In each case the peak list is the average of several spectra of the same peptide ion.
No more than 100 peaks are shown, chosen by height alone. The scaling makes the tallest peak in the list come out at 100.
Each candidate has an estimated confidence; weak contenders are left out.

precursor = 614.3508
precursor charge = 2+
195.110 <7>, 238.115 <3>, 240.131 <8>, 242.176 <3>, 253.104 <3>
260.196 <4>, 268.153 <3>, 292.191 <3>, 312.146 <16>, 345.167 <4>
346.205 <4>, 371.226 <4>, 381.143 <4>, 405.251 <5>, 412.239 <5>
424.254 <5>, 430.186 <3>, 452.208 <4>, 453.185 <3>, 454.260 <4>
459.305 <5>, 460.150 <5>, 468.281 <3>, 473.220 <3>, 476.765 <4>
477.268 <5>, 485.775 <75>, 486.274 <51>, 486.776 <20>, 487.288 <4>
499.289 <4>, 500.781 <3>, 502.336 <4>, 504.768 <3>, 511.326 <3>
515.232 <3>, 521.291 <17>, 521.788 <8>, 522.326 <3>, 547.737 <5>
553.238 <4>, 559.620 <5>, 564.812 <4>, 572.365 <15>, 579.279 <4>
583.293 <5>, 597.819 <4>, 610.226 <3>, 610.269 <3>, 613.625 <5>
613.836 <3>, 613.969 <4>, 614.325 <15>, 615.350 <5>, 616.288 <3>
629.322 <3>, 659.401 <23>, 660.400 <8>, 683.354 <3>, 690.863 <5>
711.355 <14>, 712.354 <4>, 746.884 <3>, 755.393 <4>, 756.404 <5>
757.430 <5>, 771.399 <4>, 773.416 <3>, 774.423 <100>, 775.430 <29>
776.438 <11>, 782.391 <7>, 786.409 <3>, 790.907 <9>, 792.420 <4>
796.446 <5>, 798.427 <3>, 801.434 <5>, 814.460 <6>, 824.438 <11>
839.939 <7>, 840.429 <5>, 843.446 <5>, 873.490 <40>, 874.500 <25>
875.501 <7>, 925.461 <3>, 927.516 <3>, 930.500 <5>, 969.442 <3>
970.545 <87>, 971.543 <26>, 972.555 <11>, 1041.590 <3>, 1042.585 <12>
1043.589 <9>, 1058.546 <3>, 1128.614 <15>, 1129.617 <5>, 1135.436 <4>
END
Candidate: VSAPVDSALQLK
How sure: 99%
Elemental formula: C54H94N14O18 | Monoisotopic mass: 1226.6871 Da | Intensity explained: 67% | Cleavages seen: 9 of 11
Peak labels:
240.131 b3-H2O
260.196 y2
312.146 int. PVD
371.226 y3-NH3
454.260 b5
476.765 y9-H2O 2+
477.268 y9-NH3 2+
485.775 y9 2+
486.274 y9 2+ 13C
486.776 y9 2+ 13C2
521.291 y10 2+
521.788 y10 2+ 13C
564.812 y11 2+
572.365 y5
583.293 int. PVDSAL
659.401 y6
660.400 y6 13C
756.404 y7-H2O
774.423 y7
775.430 y7 13C
776.438 y7 13C2
840.429 b9
873.490 y8
874.500 y8 13C
875.501 y8 13C2
970.545 y9
971.543 y9 13C
972.555 y9 13C2
1041.590 y10
1128.614 y11
1129.617 y11 13C

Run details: This one is from Zea mays. Acquired with CID fragmentation.